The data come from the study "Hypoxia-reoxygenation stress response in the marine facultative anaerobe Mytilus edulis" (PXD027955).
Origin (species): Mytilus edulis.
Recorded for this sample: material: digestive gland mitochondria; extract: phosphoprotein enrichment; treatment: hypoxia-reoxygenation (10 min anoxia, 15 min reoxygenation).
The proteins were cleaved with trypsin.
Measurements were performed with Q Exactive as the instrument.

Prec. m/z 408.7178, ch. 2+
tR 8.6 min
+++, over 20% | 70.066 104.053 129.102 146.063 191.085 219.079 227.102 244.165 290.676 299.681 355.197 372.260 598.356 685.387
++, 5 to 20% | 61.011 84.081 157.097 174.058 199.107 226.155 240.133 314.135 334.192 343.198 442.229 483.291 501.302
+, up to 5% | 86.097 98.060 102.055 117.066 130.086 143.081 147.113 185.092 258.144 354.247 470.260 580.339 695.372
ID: MSPEKPK (prob. 99%)
Calculated monoisotopic mass: 815.4211 Da
Precursor mass error: -0.1 ppm
Intensity explained: 88%
Bond coverage: 6 of 6
Species: Mytilus edulis
Residues the ladder does not order: none
Peak labels:
147.113,y1 +K
244.165,y2 +P
372.260,y3 +K
501.302,y4 +E
598.356,y5 +P
299.681,y5^2+
685.387,y6 +S
343.198,y6^2+
219.079,b2 +MS
129.102,y1-H2O
130.086,y1-NH3
226.155,y2-H2O
354.247,y3-H2O
483.291,y4-H2O
580.339,y5-H2O
290.676,y5-H2O^2+
334.192,y6-H2O^2+
191.085,a2
157.097,int(SP-CO)
185.092,int(SP)
199.107,int(PE-CO)
227.102,int(PE)
240.133,int(EK-H2O)
258.144,int(EK)
314.135,int(SPE)
355.197,int(PEK)
442.229,int(SPEK)
70.066,immonium P
84.081,immonium K-NH3
102.055,immonium E
104.053,immonium M